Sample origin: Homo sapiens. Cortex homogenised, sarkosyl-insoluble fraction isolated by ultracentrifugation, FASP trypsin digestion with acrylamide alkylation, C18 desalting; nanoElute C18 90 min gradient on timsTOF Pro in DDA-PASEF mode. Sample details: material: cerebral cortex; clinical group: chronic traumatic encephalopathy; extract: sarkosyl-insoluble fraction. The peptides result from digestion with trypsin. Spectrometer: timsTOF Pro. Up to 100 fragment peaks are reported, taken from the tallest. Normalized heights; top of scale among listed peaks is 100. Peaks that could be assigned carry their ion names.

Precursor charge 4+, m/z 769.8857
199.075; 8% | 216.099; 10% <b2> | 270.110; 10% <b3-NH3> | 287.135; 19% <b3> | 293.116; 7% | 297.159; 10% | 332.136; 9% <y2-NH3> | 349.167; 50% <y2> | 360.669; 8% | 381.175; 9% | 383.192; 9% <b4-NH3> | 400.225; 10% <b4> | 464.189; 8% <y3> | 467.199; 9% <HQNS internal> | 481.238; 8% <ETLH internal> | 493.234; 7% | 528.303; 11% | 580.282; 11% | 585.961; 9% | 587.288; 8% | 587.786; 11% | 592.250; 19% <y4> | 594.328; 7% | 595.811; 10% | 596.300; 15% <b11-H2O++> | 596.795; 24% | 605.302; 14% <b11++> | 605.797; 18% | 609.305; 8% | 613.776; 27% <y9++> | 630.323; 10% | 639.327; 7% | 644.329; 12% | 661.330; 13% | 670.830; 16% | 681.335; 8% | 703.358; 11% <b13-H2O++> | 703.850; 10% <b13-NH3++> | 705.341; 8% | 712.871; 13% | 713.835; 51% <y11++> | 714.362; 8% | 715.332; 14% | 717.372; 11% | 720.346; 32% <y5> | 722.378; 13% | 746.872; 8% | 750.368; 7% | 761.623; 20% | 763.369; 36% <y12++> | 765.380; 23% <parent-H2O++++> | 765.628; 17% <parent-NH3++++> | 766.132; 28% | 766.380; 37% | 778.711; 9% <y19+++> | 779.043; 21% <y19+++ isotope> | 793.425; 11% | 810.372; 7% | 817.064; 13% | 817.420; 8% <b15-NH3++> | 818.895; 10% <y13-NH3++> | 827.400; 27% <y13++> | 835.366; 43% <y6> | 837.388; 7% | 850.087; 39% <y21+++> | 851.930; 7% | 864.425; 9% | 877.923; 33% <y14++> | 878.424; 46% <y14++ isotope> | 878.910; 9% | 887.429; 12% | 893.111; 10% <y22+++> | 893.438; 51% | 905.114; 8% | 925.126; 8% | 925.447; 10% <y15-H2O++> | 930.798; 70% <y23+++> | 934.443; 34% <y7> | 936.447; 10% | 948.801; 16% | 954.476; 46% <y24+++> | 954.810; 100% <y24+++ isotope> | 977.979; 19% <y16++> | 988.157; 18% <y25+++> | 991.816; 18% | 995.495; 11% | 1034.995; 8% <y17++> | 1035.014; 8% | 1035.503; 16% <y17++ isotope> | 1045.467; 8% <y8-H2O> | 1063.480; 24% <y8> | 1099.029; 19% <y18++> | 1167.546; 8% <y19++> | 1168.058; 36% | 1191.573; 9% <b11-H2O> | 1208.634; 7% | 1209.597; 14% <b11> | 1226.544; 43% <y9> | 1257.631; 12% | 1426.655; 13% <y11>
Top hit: NTALETLHQNSITQVSIYEVDKQDC(pam)R
Conf.: 0.99
PTMs: propionamide on C25
Chemical formula: C129H210N38O47S
Calculated mass: 3075.4931 Da
Bond coverage: 22 of 25
Source protein: Actin-related protein 2/3 complex subunit 1A (ARPC1A, Q92747)
Position in protein: 316-341
Precursor neutral mass: 3075.514 Da
Residues whose order the peaks leave open: T6-L7, S16-I17, C25-R26